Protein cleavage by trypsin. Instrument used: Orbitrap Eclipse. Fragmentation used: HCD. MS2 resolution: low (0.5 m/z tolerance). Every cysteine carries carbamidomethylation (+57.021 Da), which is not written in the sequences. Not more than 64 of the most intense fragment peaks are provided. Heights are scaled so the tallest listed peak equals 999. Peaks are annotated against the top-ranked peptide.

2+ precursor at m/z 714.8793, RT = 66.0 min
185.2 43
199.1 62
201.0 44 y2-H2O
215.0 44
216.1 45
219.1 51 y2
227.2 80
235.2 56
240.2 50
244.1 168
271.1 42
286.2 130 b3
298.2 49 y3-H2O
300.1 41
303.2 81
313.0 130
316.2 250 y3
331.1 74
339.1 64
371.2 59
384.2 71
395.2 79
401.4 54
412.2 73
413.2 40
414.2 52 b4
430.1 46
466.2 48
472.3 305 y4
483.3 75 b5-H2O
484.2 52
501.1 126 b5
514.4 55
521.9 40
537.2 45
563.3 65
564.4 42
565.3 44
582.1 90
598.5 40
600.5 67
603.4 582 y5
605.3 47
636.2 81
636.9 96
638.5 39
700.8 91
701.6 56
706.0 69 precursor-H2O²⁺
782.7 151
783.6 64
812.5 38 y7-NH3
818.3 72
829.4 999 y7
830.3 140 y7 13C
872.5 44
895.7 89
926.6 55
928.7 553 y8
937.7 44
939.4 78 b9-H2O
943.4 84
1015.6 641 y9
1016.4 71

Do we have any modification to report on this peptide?
No, there is none to report.

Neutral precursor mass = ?
1427.744 Da, found by subtracting 1.00728 from the m/z and multiplying the difference by 2.

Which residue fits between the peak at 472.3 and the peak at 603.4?
The residue matching the gap of 131.1 is methionine (M), residue mass 131.0.

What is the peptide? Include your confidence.
AVDQSVLLMRPEA
Confidence in the match: 99%

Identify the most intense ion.
m/z 829.4 is labelled y7, which refers to the last 7 residues (LLMRPEA), charge 1+.

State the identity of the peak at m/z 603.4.
At m/z 603.4: y5, corresponding to the last 5 residues (MRPEA), charge 1+.